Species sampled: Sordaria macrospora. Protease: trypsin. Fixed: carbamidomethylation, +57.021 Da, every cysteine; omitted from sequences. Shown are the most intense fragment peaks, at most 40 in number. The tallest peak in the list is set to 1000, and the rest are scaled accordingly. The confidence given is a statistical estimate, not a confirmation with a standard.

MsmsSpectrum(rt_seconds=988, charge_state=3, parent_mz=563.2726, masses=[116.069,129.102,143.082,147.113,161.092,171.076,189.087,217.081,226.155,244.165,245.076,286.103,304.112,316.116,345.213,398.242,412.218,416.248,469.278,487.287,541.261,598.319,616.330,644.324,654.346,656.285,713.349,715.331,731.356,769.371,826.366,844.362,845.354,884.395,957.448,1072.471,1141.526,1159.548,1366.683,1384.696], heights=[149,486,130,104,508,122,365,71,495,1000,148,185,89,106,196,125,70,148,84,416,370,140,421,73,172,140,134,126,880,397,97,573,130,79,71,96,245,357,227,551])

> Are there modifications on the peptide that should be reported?
The answer is no.

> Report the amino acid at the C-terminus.
Lysine, i.e. K.

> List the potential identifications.
#1 TSDPKGEELDEAATPK, very high, 99%

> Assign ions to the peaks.
ion	m/z
y1-H2O	129.102
internal-AA	143.082
y1	147.113
a2	161.092
b2-H2O	171.076
b2	189.087
internal-DE-CO	217.081
y2-H2O	226.155
y2	244.165
internal-DE	245.076
b3-H2O	286.103
b3	304.112
internal-GEE	316.116
y3	345.213
y4-H2O	398.242
internal-PKGE	412.218
y4	416.248
y5-H2O	469.278
y5	487.287
internal-PKGEE	541.261
y6-H2O	598.319
y6	616.330
y12 2+	644.324
internal-PKGEEL	654.346
y7-H2O	713.349
b7	715.331
y7	731.356
b8	844.362
b9	957.448
b10	1072.471
y11-H2O	1141.526
y11	1159.548
y13-H2O	1366.683
y13	1384.696

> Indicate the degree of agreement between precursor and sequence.
Calculated m/z: 563.2722; error: +0.7 ppm.